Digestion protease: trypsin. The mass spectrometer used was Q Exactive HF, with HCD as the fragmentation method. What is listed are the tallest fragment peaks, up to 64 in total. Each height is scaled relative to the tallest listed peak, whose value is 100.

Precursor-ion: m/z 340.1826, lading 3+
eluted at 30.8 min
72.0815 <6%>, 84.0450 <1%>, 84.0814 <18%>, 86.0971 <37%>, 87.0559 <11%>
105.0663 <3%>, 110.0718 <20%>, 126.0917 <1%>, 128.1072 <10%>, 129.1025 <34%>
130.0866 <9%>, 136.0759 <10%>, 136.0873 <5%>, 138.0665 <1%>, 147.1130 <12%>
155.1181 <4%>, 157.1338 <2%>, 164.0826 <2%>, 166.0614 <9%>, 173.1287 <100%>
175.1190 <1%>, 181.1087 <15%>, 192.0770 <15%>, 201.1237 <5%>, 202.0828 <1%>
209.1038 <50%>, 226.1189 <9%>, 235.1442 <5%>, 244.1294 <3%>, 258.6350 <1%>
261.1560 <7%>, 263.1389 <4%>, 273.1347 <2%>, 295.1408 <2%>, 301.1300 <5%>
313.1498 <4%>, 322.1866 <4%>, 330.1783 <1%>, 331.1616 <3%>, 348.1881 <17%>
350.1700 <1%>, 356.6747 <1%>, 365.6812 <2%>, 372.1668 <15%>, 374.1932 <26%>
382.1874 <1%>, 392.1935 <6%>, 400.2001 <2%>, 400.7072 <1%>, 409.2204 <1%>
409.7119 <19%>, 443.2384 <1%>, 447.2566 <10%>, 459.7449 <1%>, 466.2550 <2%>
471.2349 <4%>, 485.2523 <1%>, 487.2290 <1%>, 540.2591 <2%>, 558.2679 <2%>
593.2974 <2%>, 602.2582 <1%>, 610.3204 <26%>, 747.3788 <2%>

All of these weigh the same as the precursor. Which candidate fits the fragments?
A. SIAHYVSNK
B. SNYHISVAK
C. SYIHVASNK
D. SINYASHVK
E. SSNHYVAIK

A fits best. b and y ions matched in the spectrum: 11 for A, 3 for B, 4 for C, 4 for D and 2 for E.

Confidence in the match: 99%
Annotated peaks:
147.1130	y1
261.1560	y2
348.1881	y3
447.2566	y4
610.3204	y5
747.3788	y6
374.1932	y6(2+)
409.7119	y7(2+)
466.2550	y8(2+)
201.1237	b2
409.2204	b4
129.1025	y1-H2O
130.0866	y1-NH3
244.1294	y2-NH3
330.1783	y3-H2O
331.1616	y3-NH3
593.2974	y5-NH3
365.6812	y6-NH3(2+)
400.7072	y7-H2O(2+)
173.1287	a2
181.1087	int AH-CO
202.0828	int SN
209.1038	int AH
235.1442	int YV-CO
263.1389	int YV
273.1347	int HY-CO
301.1300	int HY
322.1866	int IAH
350.1700	int YVS
372.1668	int AHY
400.2001	int HYV
471.2349	int AHYV
485.2523	int IAHY
487.2290	int HYVS
72.0815	immonium V
84.0814	immonium K-NH3
86.0971	immonium L/I
87.0559	immonium N
110.0718	immonium H
136.0759	immonium Y